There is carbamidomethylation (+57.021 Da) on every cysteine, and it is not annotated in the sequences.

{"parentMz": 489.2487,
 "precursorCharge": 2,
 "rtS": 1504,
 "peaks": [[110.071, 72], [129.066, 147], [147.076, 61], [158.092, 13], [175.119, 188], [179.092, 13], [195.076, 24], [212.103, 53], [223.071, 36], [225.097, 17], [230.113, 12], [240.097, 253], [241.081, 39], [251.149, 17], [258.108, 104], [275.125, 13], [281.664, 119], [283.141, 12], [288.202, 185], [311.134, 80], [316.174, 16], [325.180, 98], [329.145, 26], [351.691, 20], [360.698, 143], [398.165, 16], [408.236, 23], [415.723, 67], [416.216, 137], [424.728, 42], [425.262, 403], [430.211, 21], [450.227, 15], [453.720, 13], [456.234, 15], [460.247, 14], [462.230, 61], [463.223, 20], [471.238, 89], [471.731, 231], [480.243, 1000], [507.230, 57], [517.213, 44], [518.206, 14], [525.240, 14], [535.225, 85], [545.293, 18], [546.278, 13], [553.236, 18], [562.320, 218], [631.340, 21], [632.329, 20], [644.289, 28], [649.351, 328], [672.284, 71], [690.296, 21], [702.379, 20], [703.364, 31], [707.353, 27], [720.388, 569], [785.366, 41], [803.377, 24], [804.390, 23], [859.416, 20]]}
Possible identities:
- EQASHHLR: 0.99
Formula: C40H64N16O13
Theoretical neutral mass: 976.4839 Da
Source protein: Cell adhesion molecule CEACAM21 (CEACAM21, Q3KPI0)
Taxon: Homo sapiens
Peak labels: 480.243 [prec-H2O^2] | 720.388 [y6] | 425.262 [y3] | 649.351 [y5] | 240.097 [b2-H2O] | 562.320 [y4] | 175.119 [y1] | 288.202 [y2] | 360.698 [y6^2] | 416.216 [y7-NH3^2] | 281.664 [y4^2] | 258.108 [b2] | 325.180 [y5^2] | 535.225 [b5-H2O] | 311.134 [b3-H2O] | 110.071 [Imm-H] | 672.284 [b6-H2O] | 415.723 [y7-H2O^2] | 424.728 [y7^2] | 785.366 [b7-H2O] | 241.081 [b2-NH3] | 703.364 [y6-NH3] | 329.145 [b3] | 803.377 [b7] | 408.236 [y3-NH3] | 690.296 [b6] | 631.340 [y5-H2O] | 702.379 [y6-H2O] | 351.691 [y6-H2O^2] | 632.329 [y5-NH3] | 545.293 [y4-NH3] | 553.236 [b5] | 225.097 [int(SH)] | 251.149 [int(HL)] | 316.174 [y5-H2O^2] | 398.165 [b4-H2O] | 525.240 [a5] | 275.125 [int(HH)] | 158.092 [y1-NH3] | 230.113 [a2]

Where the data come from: The biological source of the sample is Homo sapiens. The spectra were recorded with HCD fragmentation.